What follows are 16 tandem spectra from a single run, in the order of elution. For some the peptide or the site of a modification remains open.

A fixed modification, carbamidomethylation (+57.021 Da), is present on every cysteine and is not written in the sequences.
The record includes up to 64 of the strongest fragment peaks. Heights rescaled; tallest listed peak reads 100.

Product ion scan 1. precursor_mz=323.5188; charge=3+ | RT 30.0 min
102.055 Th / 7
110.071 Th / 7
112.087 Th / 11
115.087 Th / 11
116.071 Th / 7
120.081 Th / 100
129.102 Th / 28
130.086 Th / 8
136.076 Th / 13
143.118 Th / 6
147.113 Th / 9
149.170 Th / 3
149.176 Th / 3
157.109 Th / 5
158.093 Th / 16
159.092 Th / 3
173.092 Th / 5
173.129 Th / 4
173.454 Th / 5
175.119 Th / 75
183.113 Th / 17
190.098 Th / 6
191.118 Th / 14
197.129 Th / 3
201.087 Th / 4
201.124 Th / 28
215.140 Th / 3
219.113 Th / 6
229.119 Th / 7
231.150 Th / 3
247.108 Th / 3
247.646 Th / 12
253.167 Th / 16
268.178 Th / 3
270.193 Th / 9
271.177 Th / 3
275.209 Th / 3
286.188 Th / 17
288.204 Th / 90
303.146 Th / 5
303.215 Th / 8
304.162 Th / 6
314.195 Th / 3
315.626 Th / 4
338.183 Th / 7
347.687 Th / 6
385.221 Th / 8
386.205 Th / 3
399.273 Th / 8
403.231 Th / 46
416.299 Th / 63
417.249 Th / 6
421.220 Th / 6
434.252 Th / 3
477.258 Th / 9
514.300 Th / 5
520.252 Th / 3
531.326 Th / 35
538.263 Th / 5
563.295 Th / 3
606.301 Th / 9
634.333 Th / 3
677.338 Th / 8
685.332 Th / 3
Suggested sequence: TGRTHQLR
P(correct): 0.15
Runners-up: TGRTHQIR, probability 0.15
The sequence fits with Ile and with Leu.
Observed mass: 967.535 Da
Peak assignments under the best match:
y_2	288.204
y_1	175.119
b_3^2	158.093
R-NH3 immonium	112.087
y_2-H2O	270.193
H immonium	110.071
y_1-H2O	157.109
y_2-NH3	271.177
y_7^2	434.252

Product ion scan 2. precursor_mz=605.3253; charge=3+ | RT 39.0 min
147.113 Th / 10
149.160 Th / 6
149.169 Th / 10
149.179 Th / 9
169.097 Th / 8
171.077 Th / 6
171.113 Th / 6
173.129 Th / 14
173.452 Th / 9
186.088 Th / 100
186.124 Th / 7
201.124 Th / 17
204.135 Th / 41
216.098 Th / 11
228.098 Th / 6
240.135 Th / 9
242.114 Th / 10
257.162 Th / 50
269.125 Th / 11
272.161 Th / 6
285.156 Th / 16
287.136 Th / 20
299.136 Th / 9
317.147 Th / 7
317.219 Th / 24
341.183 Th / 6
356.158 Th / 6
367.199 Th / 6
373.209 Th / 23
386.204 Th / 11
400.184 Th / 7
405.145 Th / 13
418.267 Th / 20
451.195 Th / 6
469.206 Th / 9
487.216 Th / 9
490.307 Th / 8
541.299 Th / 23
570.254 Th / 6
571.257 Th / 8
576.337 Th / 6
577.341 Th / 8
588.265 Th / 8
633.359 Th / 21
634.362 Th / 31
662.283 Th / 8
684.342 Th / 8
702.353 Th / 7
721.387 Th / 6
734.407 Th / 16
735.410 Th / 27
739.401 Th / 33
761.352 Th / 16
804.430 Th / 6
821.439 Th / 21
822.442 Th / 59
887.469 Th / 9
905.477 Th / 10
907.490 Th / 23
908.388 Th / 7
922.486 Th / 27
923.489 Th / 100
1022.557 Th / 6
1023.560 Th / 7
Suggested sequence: not identified
Observed mass: 1812.954 Da
Several fragments fit a peptide of similar m/z: GGAVTSTGSATIGK [z=2] - y_1 147.113, b_3 186.088, y_2 204.135, b_4 285.156, y_3 317.219, b_5 386.204, y_4 418.267, y_6 576.337, y_7 633.359, y_8 734.407, y_9 821.439, y_10 922.486

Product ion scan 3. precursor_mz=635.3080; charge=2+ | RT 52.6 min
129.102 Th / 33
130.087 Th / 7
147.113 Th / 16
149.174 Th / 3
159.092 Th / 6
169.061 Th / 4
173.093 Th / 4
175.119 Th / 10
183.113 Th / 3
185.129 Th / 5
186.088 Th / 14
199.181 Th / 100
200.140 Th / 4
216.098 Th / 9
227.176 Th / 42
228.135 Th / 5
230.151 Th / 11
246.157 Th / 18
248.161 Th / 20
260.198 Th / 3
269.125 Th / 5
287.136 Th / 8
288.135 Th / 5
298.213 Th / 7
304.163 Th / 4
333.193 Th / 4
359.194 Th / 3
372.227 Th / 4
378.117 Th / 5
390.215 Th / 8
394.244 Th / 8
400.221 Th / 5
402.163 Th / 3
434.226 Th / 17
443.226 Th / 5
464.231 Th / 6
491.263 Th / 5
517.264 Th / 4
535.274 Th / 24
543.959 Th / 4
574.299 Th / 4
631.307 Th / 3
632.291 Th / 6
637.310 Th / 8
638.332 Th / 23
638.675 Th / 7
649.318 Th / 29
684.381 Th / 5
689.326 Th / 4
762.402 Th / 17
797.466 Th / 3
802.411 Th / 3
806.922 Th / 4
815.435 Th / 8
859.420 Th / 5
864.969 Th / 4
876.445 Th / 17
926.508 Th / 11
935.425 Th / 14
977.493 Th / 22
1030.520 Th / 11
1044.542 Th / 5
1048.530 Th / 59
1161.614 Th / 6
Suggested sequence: no peptide assigned
Observed mass: 1268.601 Da

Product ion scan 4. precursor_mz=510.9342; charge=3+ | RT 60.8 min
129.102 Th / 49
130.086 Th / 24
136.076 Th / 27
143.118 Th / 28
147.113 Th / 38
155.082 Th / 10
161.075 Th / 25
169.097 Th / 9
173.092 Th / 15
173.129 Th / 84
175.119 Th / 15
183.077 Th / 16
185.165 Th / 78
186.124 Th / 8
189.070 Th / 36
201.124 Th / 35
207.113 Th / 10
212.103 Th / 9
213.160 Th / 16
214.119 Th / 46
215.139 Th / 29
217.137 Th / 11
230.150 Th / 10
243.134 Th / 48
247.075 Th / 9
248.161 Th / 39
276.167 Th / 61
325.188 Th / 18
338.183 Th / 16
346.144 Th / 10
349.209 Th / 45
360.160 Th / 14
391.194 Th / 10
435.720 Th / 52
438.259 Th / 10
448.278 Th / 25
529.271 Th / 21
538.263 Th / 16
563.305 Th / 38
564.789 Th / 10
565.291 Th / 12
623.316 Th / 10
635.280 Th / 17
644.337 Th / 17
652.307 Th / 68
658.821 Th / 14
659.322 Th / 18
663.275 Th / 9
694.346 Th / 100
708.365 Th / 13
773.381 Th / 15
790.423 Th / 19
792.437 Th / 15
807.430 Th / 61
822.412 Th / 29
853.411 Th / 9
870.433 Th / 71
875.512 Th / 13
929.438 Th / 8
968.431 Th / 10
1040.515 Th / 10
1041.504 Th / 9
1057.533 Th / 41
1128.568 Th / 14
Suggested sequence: unknown
Observed mass: 1529.781 Da

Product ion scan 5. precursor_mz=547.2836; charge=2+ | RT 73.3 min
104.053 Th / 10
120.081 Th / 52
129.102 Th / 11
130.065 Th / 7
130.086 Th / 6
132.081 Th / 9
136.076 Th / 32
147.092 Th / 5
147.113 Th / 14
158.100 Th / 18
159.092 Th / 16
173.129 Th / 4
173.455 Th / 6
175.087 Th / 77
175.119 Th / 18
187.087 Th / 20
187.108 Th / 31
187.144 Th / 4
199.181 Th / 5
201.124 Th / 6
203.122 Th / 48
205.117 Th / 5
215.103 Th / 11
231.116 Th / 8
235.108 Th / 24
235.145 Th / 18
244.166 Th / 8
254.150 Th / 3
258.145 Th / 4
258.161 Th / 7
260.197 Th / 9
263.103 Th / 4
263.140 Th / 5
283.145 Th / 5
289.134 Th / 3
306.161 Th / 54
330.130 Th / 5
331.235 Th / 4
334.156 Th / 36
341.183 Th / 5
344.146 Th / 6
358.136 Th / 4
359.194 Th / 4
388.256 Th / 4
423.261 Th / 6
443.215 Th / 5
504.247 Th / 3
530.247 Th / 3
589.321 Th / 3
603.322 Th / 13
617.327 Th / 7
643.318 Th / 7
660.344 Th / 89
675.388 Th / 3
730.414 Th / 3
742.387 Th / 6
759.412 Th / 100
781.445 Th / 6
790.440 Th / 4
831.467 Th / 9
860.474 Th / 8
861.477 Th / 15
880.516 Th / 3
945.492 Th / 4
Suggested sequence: FWVGGGNSLR via the M+1 peak
P(correct): 0.85
Modified residues: none; Intensity explained: 43%; Bond coverage: 5 of 9; Observed mass: 1092.553 Da (M+1 peak); Order not shown by the fragments: G5-L9
Peak assignments:
y_8	759.412
y_7	660.344
a_2	306.161
F immonium	120.081
b_2	334.156
y_1	175.119
W immonium	159.092
y_6	603.322
y_7-NH3	643.318
int. SL	201.124
y_8-NH3	742.387
y_9	945.492
int. SL-CO	173.129

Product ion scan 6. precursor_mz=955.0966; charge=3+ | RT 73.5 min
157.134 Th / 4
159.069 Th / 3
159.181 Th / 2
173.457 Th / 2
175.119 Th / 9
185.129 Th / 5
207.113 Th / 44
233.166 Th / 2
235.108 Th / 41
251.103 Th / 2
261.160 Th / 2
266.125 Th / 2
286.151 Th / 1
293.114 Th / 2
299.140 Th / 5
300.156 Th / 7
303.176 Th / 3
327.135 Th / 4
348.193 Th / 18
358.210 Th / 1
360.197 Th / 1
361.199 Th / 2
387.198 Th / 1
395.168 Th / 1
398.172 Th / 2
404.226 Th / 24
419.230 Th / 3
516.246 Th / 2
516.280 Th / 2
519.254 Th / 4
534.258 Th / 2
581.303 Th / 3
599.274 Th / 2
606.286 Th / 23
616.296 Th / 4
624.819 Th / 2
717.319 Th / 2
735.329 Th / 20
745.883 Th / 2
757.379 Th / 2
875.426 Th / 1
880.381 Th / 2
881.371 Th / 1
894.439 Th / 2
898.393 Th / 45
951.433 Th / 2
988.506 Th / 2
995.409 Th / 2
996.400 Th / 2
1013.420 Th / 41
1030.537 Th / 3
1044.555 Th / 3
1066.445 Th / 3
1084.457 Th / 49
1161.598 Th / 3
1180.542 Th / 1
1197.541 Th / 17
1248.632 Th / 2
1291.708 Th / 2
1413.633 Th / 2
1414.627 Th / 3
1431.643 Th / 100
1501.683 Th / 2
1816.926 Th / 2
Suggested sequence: unidentified
Observed mass: 2862.268 Da

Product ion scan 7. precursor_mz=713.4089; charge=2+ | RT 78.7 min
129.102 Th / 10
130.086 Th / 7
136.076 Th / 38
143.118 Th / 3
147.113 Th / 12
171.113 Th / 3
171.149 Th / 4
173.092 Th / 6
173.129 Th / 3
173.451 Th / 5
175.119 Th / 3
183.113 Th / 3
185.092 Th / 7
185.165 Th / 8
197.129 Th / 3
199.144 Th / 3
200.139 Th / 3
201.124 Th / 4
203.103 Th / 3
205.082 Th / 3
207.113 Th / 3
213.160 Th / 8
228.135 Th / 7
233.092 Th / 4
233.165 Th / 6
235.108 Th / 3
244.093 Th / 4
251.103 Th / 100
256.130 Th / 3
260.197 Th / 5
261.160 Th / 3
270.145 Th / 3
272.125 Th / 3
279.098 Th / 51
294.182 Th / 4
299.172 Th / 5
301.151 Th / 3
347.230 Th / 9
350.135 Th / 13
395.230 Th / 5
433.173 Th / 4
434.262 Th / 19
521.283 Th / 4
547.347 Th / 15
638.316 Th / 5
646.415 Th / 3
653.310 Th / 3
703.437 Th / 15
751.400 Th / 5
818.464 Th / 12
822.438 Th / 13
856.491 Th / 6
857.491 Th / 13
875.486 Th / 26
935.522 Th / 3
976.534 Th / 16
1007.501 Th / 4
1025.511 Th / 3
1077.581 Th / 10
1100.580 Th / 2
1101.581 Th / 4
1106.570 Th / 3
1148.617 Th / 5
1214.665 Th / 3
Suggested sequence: none found
Observed mass: 1424.803 Da
Several fragments fit a peptide of similar m/z: DYATTGDGVLSSLK [z=2] - y_1 147.113, y_2 260.197, b_2 279.098, y_3 347.230, b_3 350.135, y_4 434.262, y_5 547.347, y_6 646.415, y_7 703.437, y_8 818.464, y_9 875.486, y_10 976.534, y_11 1077.581, y_12 1148.617

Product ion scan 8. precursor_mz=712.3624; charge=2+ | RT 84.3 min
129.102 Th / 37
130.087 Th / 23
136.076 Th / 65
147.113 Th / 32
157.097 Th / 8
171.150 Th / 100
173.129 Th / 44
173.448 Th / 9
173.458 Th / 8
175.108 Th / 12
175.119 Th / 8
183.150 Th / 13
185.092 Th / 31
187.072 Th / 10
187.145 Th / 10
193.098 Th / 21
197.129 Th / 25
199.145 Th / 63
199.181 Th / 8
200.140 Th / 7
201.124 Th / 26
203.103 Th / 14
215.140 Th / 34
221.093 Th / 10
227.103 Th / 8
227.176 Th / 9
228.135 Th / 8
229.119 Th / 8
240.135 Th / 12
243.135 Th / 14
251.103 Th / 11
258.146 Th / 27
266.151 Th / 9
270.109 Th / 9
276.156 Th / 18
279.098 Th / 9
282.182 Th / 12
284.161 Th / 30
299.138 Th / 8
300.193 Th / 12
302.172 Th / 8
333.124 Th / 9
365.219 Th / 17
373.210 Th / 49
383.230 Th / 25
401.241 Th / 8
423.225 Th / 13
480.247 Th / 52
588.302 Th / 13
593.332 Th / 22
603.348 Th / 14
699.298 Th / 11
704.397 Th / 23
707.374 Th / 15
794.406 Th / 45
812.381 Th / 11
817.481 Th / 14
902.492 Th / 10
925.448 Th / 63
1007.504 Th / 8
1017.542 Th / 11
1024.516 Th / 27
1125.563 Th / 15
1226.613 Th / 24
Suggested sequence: GYMGITSVEIPEK
P(correct): 0.75
Observed mass: 1422.710 Da
Peak assignments:
Y immonium	136.076
y_3	373.210
y_1-H2O	129.102
y_1	147.113
y_2-H2O	258.146
y_1-NH3	130.087
a_2	193.098
y_2	276.156
y_8	902.492
b_2	221.093

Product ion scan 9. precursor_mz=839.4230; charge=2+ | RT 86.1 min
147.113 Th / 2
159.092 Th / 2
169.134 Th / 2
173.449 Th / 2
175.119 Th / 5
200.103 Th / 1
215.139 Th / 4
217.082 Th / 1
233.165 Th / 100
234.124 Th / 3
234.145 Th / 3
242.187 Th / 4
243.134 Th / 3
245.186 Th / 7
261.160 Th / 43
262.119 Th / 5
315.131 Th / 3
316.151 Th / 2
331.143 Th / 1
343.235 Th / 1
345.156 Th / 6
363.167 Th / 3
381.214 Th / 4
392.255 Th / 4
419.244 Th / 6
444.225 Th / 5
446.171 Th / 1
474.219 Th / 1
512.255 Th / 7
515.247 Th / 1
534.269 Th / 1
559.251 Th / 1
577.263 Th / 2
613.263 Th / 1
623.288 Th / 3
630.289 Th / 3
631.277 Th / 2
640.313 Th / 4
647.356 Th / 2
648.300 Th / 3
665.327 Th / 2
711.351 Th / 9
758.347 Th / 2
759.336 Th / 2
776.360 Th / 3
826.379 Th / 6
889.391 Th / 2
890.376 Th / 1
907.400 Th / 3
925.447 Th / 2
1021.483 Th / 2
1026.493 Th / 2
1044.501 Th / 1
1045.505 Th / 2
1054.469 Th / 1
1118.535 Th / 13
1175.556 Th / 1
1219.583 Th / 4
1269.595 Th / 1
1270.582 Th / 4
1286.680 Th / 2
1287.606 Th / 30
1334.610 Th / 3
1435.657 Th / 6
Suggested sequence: no confident match
Observed mass: 1676.831 Da
Several fragments fit a peptide of similar m/z: IKTDTPMNELDMLR [z=2] - y_1 175.119, b_2 242.187, b_3 343.235, y_3 419.244, y_4 534.269, y_5 647.356, y_8 1021.483, y_9 1118.535, y_10 1219.583, y_11 1334.610, y_12 1435.657

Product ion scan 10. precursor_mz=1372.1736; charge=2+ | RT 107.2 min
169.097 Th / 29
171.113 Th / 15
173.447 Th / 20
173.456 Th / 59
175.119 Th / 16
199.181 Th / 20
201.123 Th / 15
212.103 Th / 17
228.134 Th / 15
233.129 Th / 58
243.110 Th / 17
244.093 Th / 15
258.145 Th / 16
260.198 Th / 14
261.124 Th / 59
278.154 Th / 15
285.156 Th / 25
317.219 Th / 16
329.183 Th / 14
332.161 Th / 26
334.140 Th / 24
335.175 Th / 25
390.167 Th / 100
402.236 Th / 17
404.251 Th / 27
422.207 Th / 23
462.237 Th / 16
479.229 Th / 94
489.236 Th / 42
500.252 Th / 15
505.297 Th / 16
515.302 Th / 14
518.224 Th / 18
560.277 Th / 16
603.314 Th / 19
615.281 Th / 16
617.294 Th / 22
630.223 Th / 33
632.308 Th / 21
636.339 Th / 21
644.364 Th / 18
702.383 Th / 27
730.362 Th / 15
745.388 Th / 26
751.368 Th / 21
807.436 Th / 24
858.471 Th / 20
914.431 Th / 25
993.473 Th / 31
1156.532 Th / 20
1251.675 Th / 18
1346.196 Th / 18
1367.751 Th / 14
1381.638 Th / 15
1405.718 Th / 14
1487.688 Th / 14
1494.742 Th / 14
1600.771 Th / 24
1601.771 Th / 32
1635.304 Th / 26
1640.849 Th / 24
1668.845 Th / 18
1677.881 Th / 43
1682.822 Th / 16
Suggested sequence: none found
Observed mass: 2742.333 Da

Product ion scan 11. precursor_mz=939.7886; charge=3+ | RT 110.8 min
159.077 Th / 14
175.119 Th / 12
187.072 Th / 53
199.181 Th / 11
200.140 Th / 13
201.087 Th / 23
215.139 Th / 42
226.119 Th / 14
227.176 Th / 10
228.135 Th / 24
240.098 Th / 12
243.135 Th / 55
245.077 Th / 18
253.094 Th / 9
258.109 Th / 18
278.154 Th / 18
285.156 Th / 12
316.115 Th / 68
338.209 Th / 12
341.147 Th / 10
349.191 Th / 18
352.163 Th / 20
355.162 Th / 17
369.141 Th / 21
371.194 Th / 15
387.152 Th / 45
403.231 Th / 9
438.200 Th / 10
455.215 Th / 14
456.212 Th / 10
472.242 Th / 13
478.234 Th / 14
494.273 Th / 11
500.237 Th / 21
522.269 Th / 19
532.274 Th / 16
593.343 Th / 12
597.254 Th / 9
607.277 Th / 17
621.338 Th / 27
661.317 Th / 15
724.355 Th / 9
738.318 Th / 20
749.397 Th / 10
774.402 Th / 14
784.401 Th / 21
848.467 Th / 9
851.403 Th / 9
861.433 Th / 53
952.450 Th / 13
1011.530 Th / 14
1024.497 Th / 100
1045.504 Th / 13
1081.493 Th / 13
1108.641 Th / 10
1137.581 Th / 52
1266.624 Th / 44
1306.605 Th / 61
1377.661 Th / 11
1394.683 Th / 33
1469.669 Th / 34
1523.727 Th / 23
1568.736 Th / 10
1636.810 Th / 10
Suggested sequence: ADEALNVGLVNH(+15.99)VYPQETLMEEAMK
P(correct): 0.98
Modified residues: oxidation on H12; Intensity explained: 55%; Bond coverage: 16 of 24; Observed mass: 2816.344 Da; Order not shown by the fragments: A1-D2, N6-G8, L9-H12, P15-Q16, M24-K25
Peak assignments:
y_17^2	1024.497
b_3	316.115
y_11	1306.605
b_2	187.072
b_4	387.152
int. TL	215.139
y_12	1469.669
int. LN	228.135
int. EA	201.087
b_4-H2O	369.141
b_5	500.237
y_6	738.318
y_3	349.191
int. QE	258.109
int. DE	245.077
y_2	278.154
y_5	607.277
int. PQE	355.162
a_2	159.077
int. PQ	226.119
y_4	478.234
y_9	1081.493
int. LN-CO	200.140
y_8	952.450
a_5	472.242
int. QE-H2O	240.098
int. PQET	456.212
y_13	1568.736
b_6-NH3	597.254
y_7	851.403

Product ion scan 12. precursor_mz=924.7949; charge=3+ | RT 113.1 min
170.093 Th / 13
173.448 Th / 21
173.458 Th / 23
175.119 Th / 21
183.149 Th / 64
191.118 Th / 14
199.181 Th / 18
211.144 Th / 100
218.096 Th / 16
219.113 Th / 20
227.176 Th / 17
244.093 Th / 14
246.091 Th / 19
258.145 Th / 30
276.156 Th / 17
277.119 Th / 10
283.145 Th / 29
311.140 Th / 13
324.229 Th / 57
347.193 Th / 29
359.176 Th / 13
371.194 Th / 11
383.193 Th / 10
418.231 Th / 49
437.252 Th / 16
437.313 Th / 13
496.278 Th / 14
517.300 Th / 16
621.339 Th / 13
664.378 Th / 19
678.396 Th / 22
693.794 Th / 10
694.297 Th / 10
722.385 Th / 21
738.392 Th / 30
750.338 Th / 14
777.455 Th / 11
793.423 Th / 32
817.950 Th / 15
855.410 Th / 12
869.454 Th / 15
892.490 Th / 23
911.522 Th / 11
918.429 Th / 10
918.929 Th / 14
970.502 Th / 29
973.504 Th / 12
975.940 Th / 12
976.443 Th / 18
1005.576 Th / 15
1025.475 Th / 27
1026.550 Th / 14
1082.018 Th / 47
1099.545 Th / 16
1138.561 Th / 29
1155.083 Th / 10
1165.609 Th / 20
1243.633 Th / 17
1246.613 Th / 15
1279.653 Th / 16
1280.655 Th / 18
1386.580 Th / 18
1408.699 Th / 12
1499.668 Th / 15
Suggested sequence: ILTGKM(+15.99)HKFYEENCLVDQIYVR
P(correct): 0.90
Modified residues: oxidation on M6; Intensity explained: 17%; Bond coverage: 10 of 21; Observed mass: 2771.363 Da; Order not shown by the fragments: T3-E11, Q18-I19, Y20-V21
Peak assignments:
y_6	793.423
y_7	892.490
y_5	678.396
y_1	175.119
y_9	1165.609
a_2	199.181
y_10 isotope	1280.655
b_2	227.176
y_10	1279.653
y_3	437.252
y_8	1005.576
y_11	1408.699

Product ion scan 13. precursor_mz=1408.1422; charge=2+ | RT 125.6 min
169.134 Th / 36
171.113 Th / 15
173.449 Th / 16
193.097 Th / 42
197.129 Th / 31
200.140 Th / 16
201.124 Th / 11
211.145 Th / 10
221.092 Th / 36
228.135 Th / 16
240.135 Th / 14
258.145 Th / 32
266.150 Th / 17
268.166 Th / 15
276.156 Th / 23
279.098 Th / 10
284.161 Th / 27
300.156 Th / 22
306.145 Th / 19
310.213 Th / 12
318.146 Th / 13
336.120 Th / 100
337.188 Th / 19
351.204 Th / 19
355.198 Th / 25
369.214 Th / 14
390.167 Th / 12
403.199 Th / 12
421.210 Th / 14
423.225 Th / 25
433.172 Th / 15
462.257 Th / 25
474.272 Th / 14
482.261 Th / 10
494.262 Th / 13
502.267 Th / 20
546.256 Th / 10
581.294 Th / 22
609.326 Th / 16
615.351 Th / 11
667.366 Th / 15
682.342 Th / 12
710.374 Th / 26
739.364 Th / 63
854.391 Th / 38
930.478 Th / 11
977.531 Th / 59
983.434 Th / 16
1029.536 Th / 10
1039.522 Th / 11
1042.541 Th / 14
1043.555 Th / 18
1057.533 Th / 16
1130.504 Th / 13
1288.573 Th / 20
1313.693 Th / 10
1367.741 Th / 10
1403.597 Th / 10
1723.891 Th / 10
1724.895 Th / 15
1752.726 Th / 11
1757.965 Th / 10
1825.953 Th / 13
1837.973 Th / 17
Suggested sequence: none found
Observed mass: 2814.270 Da
Several fragments fit a peptide of similar m/z: GLEISLGYSHPVIIDEIPGITFSVEK [z=2] - b_2 171.113, y_2 276.156, b_3 300.156, y_4 462.257, y_5 609.326, y_6 710.374, y_9 977.531, b_10 1057.533, b_16 1723.891

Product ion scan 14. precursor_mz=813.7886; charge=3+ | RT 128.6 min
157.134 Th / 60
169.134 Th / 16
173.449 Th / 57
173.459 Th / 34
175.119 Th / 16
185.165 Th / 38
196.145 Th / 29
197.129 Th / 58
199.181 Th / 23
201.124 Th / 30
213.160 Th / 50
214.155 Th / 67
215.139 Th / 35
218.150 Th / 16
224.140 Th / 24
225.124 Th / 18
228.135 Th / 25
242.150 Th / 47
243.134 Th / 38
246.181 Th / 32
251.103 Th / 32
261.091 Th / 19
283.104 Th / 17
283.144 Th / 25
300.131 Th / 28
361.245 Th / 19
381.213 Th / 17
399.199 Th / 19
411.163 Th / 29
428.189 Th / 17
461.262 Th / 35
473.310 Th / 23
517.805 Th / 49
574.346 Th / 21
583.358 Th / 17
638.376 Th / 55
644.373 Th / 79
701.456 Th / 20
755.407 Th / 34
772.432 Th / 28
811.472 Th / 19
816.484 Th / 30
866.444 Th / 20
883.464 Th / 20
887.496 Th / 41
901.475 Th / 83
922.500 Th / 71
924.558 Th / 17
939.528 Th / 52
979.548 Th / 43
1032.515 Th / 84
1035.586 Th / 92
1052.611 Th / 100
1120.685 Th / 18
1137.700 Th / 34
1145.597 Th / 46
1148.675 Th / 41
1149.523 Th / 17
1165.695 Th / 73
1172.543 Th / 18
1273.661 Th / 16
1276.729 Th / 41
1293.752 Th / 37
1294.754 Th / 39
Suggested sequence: QLEGLRLELIQLMEQGNQVVK via the M+1 peak
P(correct): 0.90
Modified residues: none; Intensity explained: 65%; Bond coverage: 11 of 20; Observed mass: 2438.344 Da (M+1 peak); Order not shown by the fragments: Q1-L2, E3-E8, G16-N17, Q18-V19, V20-K21
Peak assignments:
b_9	1052.611
b_9-NH3	1035.586
y_9	1032.515
y_8	901.475
y_6	644.373
b_10	1165.695
b_8-NH3	922.500
a_2	214.155
b_11-H2O^2	638.376
b_8	939.528
b_9-H2O^2	517.805
b_2	242.150
y_10	1145.597
b_10-NH3	1148.675
b_11-NH3	1276.729
b_11 isotope	1294.754
int. LE	243.134
b_11	1293.752
int. LE-CO	215.139
b_8-H2O^2	461.262
y_7-NH3	755.407
a_10	1137.700
y_2	246.181
int. QGN	300.131
y_7	772.432
int. QV	228.135
b_2-H2O	224.140
y_4	473.310
b_10-H2O^2	574.346
y_8-H2O	883.464
int. ME	261.091
int. GNQV	399.199
b_2-NH3	225.124
int. QGNQ	428.189
y_11	1273.661

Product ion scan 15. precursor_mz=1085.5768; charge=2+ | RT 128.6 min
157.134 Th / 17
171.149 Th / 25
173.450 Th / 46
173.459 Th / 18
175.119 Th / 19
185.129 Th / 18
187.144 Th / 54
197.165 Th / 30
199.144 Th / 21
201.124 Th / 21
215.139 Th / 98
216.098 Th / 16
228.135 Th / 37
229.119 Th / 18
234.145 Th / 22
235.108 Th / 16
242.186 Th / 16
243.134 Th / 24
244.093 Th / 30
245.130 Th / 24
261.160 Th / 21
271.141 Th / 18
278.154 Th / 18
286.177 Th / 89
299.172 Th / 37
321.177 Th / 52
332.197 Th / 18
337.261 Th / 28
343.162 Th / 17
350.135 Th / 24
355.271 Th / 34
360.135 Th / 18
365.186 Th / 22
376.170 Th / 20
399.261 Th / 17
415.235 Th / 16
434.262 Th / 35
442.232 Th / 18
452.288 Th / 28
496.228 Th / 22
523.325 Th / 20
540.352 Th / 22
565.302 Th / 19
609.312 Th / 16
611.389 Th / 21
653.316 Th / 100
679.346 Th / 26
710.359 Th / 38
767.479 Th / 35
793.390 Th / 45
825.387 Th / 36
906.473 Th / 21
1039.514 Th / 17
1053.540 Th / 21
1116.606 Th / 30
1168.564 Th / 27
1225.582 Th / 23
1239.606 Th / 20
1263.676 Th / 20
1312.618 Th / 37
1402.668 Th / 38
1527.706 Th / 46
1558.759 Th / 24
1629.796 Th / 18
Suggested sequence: KLINAAGVYADFINNMLSSK via the M+1 peak
P(correct): 0.90
Modified residues: none; Intensity explained: 40%; Bond coverage: 15 of 19; Observed mass: 2169.139 Da (M+1 peak); Order not shown by the fragments: K1-L2, N4-A5, G7-V8, S19-K20
Peak assignments:
y_3	321.177
y_7	793.390
y_12	1402.668
int. AGV	228.135
int. INA	299.172
b_8	767.479
y_4	434.262
b_3	355.271
b_11	1116.606
b_4-NH3	452.288
b_3-H2O	337.261
y_10	1168.564
y_6	679.346
int. YAD	350.135
y_14	1558.759
b_5	540.352
y_2	234.145
y_9	1053.540
y_8	906.473
b_6	611.389
b_5-NH3	523.325
y_11	1239.606
b_12	1263.676
y_5	565.302
int. NNM	360.135
y_15	1629.796
b_2	242.186
Likely interfering peptide: TLAIFVSQSGETIDTLMSMK [z=2] - b_2 215.139, y_2 278.154, b_3 286.177, y_3 365.186, b_4 399.261, y_4 496.228, y_5 609.312, y_6 710.359, y_7 825.387, y_9 1039.514, y_11 1225.582, y_12 1312.618, y_14 1527.706

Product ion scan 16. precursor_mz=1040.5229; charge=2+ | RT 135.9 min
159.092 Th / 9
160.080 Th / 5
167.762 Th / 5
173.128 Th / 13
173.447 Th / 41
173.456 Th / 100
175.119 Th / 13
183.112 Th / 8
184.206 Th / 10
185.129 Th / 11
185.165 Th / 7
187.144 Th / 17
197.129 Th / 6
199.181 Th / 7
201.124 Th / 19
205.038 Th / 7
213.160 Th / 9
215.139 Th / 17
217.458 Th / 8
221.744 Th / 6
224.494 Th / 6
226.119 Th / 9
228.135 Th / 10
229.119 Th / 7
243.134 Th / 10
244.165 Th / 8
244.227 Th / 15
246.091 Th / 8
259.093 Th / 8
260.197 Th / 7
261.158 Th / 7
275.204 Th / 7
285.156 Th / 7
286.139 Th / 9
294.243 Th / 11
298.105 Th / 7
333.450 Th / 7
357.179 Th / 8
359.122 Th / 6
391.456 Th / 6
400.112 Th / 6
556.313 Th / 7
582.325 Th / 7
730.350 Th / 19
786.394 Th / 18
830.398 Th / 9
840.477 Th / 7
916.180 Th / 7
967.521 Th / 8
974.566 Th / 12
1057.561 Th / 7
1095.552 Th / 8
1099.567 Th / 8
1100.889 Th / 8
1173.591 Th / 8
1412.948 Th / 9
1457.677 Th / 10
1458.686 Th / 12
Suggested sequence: not identified
Observed mass: 2079.031 Da

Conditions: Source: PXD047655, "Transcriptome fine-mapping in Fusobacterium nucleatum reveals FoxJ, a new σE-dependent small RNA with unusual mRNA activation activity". The sample was taken from Fusobacterium nucleatum subsp. nucleatum ATCC 23726. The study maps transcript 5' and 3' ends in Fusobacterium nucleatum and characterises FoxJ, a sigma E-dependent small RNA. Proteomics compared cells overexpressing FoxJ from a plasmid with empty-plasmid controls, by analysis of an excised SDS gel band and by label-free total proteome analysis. The digest was prepared with trypsin. Tandem mass spectra were obtained on Orbitrap Fusion by means of HCD fragmentation.